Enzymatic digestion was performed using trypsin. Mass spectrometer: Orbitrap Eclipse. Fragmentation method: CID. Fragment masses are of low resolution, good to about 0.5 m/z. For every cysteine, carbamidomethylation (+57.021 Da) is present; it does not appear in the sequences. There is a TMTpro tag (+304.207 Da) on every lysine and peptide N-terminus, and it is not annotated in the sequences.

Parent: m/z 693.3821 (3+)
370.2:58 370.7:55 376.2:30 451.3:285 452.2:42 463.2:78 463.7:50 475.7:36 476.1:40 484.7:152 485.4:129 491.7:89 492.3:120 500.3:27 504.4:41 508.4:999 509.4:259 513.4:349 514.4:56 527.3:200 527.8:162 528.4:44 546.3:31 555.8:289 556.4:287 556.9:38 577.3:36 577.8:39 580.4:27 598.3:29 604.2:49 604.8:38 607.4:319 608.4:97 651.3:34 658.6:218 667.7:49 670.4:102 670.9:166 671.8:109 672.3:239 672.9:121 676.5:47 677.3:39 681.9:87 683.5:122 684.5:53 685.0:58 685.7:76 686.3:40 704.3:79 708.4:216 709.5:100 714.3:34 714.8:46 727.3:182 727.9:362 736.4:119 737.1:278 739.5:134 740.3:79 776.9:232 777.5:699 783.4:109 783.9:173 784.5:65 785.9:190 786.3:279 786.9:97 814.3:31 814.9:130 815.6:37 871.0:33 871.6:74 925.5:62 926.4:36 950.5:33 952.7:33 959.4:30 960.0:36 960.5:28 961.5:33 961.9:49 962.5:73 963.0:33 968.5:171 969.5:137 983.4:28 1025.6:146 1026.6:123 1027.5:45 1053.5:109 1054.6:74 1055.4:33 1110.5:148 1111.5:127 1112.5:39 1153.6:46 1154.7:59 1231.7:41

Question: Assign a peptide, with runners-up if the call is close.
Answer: AHPEWGAGPYTVGK (prob. 0.99)

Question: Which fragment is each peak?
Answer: y(2) 508.4, y(7)++ or b(2) 513.4, y(3) 607.4, b(8)++ 555.8, y(1) 451.3, b(12)++ 786.3, y(2) M+1 509.4, b(12)-H2O++ 776.9, y(4) 708.4, b(7)++ 527.3, b(11)-H2O++ 727.3, y(6) 968.5, y(10)++ 670.9, b(8) 1110.5, y(7) 1025.6, b(4) 739.5, b(13)++ 814.9, b(8) M+1 1111.5, b(11)++ 736.4, b(7) 1053.5, y(12)++ 783.4, y(4) M+1 709.5, y(3) M+1 608.4, b(6)++ 491.7, b(4) M+1 740.3, y(5) 871.6, b(7) M+1 1054.6, b(5) 925.5, y(9) 1153.6, y(1) M+1 452.2, y(9)++ 577.3, b(5) M+1 926.4, b(1) 376.2

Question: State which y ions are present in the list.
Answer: y1, y2, y3, y4, y5, y6, y7, y9, y10 and y12.